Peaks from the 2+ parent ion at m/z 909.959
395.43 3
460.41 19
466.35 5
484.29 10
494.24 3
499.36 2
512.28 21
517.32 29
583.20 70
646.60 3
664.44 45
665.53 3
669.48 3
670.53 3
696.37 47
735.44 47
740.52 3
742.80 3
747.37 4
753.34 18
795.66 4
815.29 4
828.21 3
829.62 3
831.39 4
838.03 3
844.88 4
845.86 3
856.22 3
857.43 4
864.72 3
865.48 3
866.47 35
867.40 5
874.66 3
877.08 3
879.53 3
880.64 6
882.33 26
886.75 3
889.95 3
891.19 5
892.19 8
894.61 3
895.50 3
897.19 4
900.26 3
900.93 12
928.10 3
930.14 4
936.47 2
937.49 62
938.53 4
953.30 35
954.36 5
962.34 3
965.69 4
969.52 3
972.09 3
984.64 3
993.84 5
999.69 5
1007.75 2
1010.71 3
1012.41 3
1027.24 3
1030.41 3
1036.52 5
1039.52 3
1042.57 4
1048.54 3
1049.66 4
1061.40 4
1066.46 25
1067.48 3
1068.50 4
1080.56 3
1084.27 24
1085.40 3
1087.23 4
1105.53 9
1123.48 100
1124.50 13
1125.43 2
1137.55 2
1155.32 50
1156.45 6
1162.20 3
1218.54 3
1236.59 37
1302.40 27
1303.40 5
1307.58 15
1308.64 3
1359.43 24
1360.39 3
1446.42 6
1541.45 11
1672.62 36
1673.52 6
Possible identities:
1. [-17.0265]-QVDWALGEAMAFGSLLK	very high, 99%
Mods: cyclisation to pyroglutamate on the N-terminus
Monoisotopic mass: 1817.9022 Da
Bonds covered: 11 of 16
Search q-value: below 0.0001
From protein: 2-oxoglutarate dehydrogenase complex component E1 (BEMITA_LOCUS5149, A0A9P0F2D5)
Protein positions: 660-676
Protein's organism: Bemisia tabaci
Measured neutral mass: 1817.903 Da
Fragment ions: [(460.41, "y(4) or y(9)-H2O²⁺"), (484.29, "a(4)"), (494.24, "b(4)-H2O"), (499.36, "y(5)-H2O"), (512.28, "b(4)"), (517.32, "y(5)"), (583.20, "b(5)"), (664.44, "y(6)"), (665.53, "y(6) iso1"), (696.37, "b(6)"), (735.44, "y(7)"), (753.34, "b(7)"), (866.47, "y(8)"), (867.40, "y(8) iso1"), (882.33, "b(8)"), (900.93, "precursor-H2O²⁺"), (936.47, "b(9)-NH3"), (937.49, "y(9)"), (938.53, "y(9) iso1"), (953.30, "b(9)"), (954.36, "b(9) iso1"), (1048.54, "y(10)-H2O"), (1066.46, "y(10)"), (1084.27, "b(10)"), (1085.40, "b(10) iso1"), (1105.53, "y(11)-H2O"), (1123.48, "y(11)"), (1124.50, "y(11) iso1"), (1137.55, "b(11)-H2O"), (1155.32, "b(11)"), (1156.45, "b(11) iso1"), (1218.54, "y(12)-H2O"), (1236.59, "y(12)"), (1302.40, "b(12)"), (1303.40, "b(12) iso1"), (1307.58, "y(13)"), (1308.64, "y(13) iso1"), (1359.43, "b(13)"), (1360.39, "b(13) iso1"), (1541.45, "b(15)-H2O"), (1672.62, "b(16)"), (1673.52, "b(16) iso1")]

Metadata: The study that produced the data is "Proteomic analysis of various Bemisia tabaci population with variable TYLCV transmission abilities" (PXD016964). This sample is of Bemisia tabaci origin. Adults ground in liquid nitrogen, TCA-acetone precipitation, urea solubilisation, DTT reduction, MMTS blocking, trypsin digestion, SPE desalting; nanoLC C18 on LTQ Orbitrap Velos, top-10 DDA, triplicate injections with blanks. Recorded for this sample: material: whole adult insects; medium: cotton seedlings. The digestion used trypsin. Source instrument: LTQ Orbitrap Velos. Fragments were measured at unit resolution, so match them within 0.5 m/z.